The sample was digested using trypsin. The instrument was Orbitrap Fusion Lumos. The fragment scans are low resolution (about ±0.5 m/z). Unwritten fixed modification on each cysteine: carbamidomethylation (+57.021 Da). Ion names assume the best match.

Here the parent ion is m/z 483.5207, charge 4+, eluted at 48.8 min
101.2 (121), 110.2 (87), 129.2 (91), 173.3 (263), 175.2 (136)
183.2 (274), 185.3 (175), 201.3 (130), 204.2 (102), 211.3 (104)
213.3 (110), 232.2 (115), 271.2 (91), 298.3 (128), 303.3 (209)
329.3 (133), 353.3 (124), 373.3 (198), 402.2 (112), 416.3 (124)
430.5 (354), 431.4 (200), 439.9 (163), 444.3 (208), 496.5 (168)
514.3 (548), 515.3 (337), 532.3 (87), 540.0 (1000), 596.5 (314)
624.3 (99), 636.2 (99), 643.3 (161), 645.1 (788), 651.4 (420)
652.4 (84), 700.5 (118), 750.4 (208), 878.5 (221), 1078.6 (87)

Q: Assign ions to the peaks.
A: 110.2 -> immonium H, 175.2 -> y(1), 185.3 -> a(2), 213.3 -> b(2), 303.3 -> y(2), 373.3 -> b(3), 416.3 -> a(4), 430.5 -> y(11) 3+, 439.9 -> y(7) 2+, 444.3 -> b(4), 496.5 -> y(8) 2+, 514.3 -> y(4), 540.0 -> y(9) 2+, 596.5 -> y(10) 2+, 643.3 -> b(6), 645.1 -> y(11) 2+, 651.4 -> y(5), 652.4 -> y(5) isotope, 750.4 -> y(6), 878.5 -> y(7), 1078.6 -> y(9)

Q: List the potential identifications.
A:
- VLCAAQPLSIQVHPNKR - 99%

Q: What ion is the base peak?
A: Peak m/z 540.0 -> y(9) 2+: the last 9 residues (SIQVHPNKR), charge 2+.